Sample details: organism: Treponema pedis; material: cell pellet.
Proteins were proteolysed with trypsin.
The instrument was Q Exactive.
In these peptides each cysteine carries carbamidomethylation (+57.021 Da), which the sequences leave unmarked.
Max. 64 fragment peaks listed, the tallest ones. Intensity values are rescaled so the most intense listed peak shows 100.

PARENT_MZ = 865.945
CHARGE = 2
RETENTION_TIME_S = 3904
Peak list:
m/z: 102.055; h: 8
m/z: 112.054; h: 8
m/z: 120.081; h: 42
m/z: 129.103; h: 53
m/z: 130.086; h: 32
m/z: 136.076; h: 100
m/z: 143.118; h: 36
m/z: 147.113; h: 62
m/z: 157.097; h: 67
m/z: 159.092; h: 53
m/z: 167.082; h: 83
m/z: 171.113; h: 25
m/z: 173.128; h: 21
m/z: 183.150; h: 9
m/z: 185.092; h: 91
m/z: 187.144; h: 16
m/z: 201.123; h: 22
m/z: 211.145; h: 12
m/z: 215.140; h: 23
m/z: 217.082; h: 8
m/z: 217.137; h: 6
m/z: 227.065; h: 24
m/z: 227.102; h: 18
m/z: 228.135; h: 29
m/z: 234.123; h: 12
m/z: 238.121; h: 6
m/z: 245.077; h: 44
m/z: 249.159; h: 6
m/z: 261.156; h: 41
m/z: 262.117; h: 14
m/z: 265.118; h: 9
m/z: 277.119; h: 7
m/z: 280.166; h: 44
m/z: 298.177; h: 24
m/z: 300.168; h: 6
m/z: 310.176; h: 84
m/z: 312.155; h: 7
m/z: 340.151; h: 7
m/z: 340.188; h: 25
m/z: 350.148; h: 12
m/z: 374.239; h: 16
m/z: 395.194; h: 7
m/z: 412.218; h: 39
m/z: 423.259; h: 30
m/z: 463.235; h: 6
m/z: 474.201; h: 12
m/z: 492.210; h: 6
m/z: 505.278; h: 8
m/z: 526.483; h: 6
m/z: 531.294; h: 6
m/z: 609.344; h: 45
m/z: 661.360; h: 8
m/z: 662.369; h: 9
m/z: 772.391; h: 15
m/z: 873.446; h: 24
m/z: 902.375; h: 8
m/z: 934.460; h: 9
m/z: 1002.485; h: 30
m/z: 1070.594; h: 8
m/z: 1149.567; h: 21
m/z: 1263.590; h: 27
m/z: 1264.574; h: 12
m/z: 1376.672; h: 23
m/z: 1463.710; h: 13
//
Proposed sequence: VAPSLNFETYWLYK [near certain]
Elemental formula: C85H119N17O22
Matched intensity: 77%
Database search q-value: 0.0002
Neutral mass: 1729.875 Da
Assignments:
102.055 → Imm-E
120.081 → Imm-F
129.103 → y1-H2O+
130.086 → y1-NH3+
136.076 → Imm-Y
143.118 → a2+
147.113 → y1+
157.097 → internal-PS-CO
159.092 → Imm-W
167.082 → internal-PS-H2O
171.113 → b2+
173.128 → internal-SL-CO
185.092 → internal-PS
201.123 → internal-SL
228.135 → internal-LN
234.123 → internal-NF-CO
262.117 → internal-NF
265.118 → internal-TY
277.119 → internal-FE
280.166 → internal-PSL-H2O
298.177 → internal-PSL
300.168 → internal-WL
310.176 → y2+
350.148 → internal-YW
412.218 → internal-PSLN
423.259 → y3+
463.235 → internal-YWL
492.210 → internal-NFET
609.344 → y4+
772.391 → y5+
873.446 → y6+
1002.485 → y7+
1149.567 → y8+
1263.590 → y9+
1376.672 → y10+
1463.710 → y11+